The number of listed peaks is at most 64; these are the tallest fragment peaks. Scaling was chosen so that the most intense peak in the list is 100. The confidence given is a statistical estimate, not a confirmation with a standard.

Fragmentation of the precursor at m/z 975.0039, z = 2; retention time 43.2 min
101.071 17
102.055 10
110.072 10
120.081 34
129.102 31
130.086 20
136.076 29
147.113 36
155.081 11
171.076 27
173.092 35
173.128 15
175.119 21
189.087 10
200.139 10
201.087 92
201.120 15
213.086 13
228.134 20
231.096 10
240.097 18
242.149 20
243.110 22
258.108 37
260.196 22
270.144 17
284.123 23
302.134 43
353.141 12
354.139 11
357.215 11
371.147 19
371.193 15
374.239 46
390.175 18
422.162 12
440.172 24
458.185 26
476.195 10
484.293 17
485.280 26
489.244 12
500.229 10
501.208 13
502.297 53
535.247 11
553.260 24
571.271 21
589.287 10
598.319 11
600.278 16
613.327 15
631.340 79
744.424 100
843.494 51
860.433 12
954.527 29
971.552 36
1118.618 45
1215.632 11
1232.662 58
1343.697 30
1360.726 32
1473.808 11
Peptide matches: {"AETSSLQNFQVLSQNLR[Methyl]": "30%"}
Precursor neutral mass: 1947.993 Da
Peak assignments:
101.07  Q immonium
102.06  E immonium
120.08  F immonium
171.08  int(TS-H2O)
173.09  a2
173.13  int(SL-CO)
189.09  int(TS)
200.14  int(QV-CO)
201.09  b2
201.12  int(SL)
213.09  int(ET-H2O)
228.13  int(QV)
231.10  int(ET)
242.15  int(LQ)
284.12  b3-H2O
302.13  b3
371.15  b4-H2O
390.18  int(QNF)
458.19  b5-H2O
476.20  b5
489.24  int(NFQV)
571.27  b6-H2O
589.29  b6
613.33  y5-H2O
631.34  y5
744.42  y6
843.49  y7
954.53  y8-NH3
971.55  y8
1118.62  y9
1215.63  y10-NH3
1232.66  y10
1343.70  y11-NH3
1360.73  y11
1473.81  y12

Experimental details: Organism of origin: Prorocentrum donghaiense. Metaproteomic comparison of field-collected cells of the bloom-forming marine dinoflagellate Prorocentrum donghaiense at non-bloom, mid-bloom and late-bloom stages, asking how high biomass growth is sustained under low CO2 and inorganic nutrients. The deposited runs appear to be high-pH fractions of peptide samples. Digestion enzyme: trypsin. Mass spectrometer: Q Exactive HF. Fragmentation method: HCD.